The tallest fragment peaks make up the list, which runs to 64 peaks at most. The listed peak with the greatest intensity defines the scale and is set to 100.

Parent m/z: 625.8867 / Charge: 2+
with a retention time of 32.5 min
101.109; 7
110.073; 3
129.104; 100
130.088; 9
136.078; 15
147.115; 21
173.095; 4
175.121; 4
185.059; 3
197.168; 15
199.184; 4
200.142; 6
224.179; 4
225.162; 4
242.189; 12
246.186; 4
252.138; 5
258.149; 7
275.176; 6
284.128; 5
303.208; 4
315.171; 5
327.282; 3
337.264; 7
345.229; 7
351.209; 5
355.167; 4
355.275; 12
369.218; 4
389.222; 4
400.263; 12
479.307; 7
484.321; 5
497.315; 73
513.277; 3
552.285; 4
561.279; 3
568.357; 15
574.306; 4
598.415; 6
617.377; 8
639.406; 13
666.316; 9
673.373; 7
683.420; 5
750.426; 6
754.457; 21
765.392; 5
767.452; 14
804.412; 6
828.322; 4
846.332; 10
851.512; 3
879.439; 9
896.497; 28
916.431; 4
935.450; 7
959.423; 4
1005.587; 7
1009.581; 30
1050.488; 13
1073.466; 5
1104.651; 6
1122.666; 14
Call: KLIEQAAPPGVK (99%)
Modifications: none; Theoretical neutral mass: 1249.7394 Da; Precursor mass error: +15.5 ppm; Explained intensity: 67%; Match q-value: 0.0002; Neutral mass: 1249.759 Da; Residues the ladder does not order: Q5-A6
Assigned peaks: 101.109 -> a1, 129.104 -> y1-H2O, 130.088 -> y1-NH3, 147.115 -> y1, 224.179 -> b2-H2O, 225.162 -> b2-NH3, 242.189 -> b2, 246.186 -> y2, 252.138 -> PPG internal, 303.208 -> y3, 327.282 -> a3, 337.264 -> b3-H2O, 351.209 -> PPGV internal, 355.275 -> b3, 369.218 -> b7-NH3^2, 400.263 -> y4, 484.321 -> b4, 497.315 -> y5, 568.357 -> y6, 617.377 -> prec-NH3^2, 683.420 -> b6, 750.426 -> y8-NH3, 754.457 -> b7, 767.452 -> y8, 851.512 -> b8, 896.497 -> y9, 1005.587 -> b10, 1009.581 -> y10, 1104.651 -> b11, 1122.666 -> y11

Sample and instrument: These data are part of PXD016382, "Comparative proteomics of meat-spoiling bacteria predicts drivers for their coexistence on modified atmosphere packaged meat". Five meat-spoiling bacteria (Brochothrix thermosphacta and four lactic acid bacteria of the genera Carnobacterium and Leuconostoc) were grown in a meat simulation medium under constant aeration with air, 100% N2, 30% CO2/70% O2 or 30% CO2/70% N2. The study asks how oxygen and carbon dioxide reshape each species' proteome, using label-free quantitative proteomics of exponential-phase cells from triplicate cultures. Experimental condition: material: bacterial cells; medium: meat simulation medium; time: exponential growth phase. The peptides come from proteins digested with trypsin. Measured on Q Exactive HF-X (HCD).